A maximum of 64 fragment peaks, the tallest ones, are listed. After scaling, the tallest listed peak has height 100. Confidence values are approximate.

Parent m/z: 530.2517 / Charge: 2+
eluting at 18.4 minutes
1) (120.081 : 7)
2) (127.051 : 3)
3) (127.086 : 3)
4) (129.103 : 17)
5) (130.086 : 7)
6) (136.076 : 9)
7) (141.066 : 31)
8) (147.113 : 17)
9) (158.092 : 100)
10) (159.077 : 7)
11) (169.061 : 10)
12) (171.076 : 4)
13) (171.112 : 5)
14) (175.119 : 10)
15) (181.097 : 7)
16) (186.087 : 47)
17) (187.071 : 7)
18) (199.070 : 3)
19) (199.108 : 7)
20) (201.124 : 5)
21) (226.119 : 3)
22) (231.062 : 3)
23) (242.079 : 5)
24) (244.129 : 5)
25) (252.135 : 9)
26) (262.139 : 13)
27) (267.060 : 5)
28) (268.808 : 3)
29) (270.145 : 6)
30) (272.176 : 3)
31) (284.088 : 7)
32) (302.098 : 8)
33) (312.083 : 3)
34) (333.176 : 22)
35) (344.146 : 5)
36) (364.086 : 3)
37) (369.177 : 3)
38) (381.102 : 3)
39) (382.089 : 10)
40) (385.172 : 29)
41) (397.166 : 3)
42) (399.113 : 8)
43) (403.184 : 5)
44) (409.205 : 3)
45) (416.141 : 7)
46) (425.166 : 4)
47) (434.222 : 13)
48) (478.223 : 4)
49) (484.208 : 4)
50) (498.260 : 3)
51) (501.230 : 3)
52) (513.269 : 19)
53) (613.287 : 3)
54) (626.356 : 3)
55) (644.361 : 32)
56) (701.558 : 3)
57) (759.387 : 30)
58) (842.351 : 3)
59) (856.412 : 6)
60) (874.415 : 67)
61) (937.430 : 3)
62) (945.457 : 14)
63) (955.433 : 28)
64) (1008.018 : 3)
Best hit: NADDLPTADK (99%)
Modified residues: none
Calculated monoisotopic mass: 1058.4880 Da
Backbone bonds with an ion: 8 of 9
Peak assignments:
158.092: a2
874.415: y8
186.087: b2
644.361: y6
759.387: y7
385.172: int PTAD
333.176: y3
513.269: y5-H2O
129.103: y1-H2O
147.113: y1
945.457: y9
262.139: y2
434.222: y4
169.061: b2-NH3
252.135: int PTA-H2O
302.098: int ADD
399.113: b4-NH3
416.141: b4
284.088: b3-NH3
181.097: int PT-H2O
130.086: y1-NH3
159.077: int AD-CO
187.071: int AD
199.108: int PT
856.412: y8-H2O
270.145: int PTA
171.112: int PT-CO
244.129: y2-H2O
344.146: int DDL
231.062: int DD
626.356: y6-H2O

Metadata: Species sampled: Olea europaea subsp. europaea. Conditions of this sample: strain: cultivar Galega vulgar, embryogenic line; material: conditioned culture medium (secretome). Proteolytic enzyme: trypsin. The instrument in this experiment was Orbitrap Exploris 240.